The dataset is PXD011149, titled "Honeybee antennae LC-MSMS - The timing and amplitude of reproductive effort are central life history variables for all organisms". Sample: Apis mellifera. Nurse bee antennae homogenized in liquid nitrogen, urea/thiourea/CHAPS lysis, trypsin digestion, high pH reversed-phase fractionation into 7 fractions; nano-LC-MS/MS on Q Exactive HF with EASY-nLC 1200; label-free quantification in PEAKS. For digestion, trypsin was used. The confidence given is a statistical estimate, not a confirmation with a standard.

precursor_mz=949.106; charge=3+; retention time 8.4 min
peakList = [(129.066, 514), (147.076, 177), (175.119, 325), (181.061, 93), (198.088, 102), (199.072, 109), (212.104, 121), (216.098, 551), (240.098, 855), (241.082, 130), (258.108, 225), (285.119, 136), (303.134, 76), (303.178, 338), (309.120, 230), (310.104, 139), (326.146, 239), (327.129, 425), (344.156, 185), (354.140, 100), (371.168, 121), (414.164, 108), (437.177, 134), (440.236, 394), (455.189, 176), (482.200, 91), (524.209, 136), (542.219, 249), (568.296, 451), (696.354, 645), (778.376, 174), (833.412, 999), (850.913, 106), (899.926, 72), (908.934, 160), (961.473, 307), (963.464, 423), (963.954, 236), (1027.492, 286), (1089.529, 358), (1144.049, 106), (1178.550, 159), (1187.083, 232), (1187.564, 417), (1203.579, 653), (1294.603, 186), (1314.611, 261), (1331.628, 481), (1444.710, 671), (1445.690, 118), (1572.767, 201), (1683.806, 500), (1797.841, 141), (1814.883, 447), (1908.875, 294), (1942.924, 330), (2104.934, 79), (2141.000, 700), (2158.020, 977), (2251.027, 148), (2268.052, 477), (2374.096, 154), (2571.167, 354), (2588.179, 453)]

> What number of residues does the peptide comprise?
23 residues.

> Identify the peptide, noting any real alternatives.
* EQSQSQSQQNQQLQNQQHQQHQR 0.99

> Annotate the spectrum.
y1 175.119, y2 303.178, y3 440.236, y4 568.296, y5 696.354, y6 833.412, y7 961.473, y8 1089.529, y9 1203.579, y10 1331.628, y11 1444.710, y12 1572.767, y13++ 850.913, y14 1814.883, y15 1942.924, y17 2158.020, y21 2588.179, y21++ 1294.603, b2 258.108, y10-NH3 1314.611, y12-NH3++ 778.376, y13-NH3 1683.806, y14-NH3 1797.841, y15-NH3++ 963.464, y16-NH3++ 1027.492, y17-NH3 2141.000, y18-H2O 2268.052, y19-NH3++ 1178.550, y21-NH3 2571.167, b2-H2O 240.098, b2-NH3 241.082, b3-H2O 327.129, b4-H2O 455.189, b5-H2O 542.219, internal QS-H2O 198.088, internal QS 216.098, internal QSQ-H2O 326.146, internal QSQ 344.156, internal QQN 371.168

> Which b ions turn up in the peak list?
b2.

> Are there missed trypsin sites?
Zero missed sites.

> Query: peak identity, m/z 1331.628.
You are looking at y10 at m/z 1331.628, which corresponds to the last 10 residues (QNQQHQQHQR), charge 1+.

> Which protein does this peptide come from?
Protein lethal(2)essential for life (724449, A0A7M7G737), residues 207 to 229.